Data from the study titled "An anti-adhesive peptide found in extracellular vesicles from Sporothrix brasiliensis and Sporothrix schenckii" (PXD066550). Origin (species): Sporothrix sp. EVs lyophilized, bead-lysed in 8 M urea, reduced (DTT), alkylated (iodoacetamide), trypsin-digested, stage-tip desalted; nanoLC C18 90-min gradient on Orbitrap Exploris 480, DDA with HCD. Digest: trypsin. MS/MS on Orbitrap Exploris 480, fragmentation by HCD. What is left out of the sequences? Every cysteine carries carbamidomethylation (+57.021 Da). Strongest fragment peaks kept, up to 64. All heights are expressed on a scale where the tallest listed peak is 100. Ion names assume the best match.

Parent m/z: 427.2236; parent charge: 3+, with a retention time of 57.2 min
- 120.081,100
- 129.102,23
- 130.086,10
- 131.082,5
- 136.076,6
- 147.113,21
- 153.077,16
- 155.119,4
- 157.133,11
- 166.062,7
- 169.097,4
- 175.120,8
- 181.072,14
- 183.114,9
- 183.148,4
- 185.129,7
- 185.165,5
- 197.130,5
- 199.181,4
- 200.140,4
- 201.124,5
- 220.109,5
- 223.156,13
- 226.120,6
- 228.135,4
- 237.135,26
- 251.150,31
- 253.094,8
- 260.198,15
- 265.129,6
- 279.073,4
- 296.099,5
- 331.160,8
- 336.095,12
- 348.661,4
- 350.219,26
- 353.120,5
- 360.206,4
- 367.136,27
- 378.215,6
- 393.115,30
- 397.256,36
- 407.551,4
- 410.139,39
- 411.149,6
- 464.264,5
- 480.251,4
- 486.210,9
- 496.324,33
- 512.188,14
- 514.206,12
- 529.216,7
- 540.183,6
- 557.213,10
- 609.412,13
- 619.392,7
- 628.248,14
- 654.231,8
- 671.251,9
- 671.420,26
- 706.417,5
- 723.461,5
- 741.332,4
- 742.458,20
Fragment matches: 147.113 (y1+), 260.198 (y2+), 397.256 (y3+), 496.324 (y4+), 609.412 (y5+), 723.461 (y6+), 181.072 (b1+), 296.099 (b2+), 353.120 (b3+), 410.139 (b4+), 557.213 (b5+), 671.251 (b6+), 129.102 (y1-H2O+), 130.086 (y1-NH3+), 706.417 (y6-NH3+), 654.231 (b6-NH3+), 153.077 (a1+), 529.216 (a5+), 200.140 (NI-CO internal), 223.156 (HL-CO internal), 228.135 (NI internal), 237.135 (VH internal), 251.150 (HL internal), 350.219 (IVH internal), 464.264 (NIVH internal), 120.081 (F immonium)
Peptide call: (carb)-HDGGFNIVHLK - 0.90
Modifications: carbamylation on the N-terminus
Calculated mass: 1278.6469 Da
Precursor error: +1.6 ppm
Intensity explained: 60%
Residues the ladder does not order: none